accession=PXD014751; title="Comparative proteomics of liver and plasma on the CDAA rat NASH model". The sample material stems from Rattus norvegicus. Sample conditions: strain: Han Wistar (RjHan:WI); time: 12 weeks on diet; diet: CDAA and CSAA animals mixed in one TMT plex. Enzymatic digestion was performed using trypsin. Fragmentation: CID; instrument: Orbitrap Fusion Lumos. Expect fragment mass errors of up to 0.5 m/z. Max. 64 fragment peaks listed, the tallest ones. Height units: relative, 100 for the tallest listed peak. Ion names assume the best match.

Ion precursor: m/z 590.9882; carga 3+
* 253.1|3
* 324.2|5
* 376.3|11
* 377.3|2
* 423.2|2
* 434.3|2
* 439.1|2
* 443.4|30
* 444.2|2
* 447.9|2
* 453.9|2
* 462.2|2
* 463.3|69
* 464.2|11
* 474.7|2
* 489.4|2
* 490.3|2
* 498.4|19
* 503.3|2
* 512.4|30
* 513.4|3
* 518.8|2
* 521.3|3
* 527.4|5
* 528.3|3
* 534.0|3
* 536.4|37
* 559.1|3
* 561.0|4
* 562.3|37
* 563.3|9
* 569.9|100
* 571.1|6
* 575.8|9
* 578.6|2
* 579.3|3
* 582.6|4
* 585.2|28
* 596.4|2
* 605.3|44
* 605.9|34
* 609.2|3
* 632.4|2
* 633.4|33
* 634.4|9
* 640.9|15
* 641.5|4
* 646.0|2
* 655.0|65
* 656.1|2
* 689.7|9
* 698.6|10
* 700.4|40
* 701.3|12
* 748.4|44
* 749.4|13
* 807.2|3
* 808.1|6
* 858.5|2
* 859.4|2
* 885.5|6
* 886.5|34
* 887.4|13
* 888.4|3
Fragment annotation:
376.3: y1
377.3: y1 M+1
443.4: y6^2
463.3: y2
464.2: y2 M+1
512.4: b6^2
536.4: y7^2
562.3: y3
563.3: y3 M+1
569.9: b7^2
585.2: prec-18^3
605.3: b8^2
633.4: y4
634.4: y4 M+1
655.0: b9^2
698.6: b10^2
700.4: b4
701.3: b4 M+1
748.4: y5
749.4: y5 M+1
885.5: y6
886.5: b5
887.4: b5 M+1
Best hit: [TMT6plex]-INNEWHDAVSK[TMT6plex]
How sure: 99%
Mods: a TMT 6/10/11-plex tag on the N-terminus and a TMT 6/10/11-plex tag on K11; Chemical formula: C73[13C]8H125N19[15N]2O23; Precursor error: -2.2 ppm; Share of listed intensity explained: 79%; Bond coverage: 7 of 10; Order taken from the database: I1-E4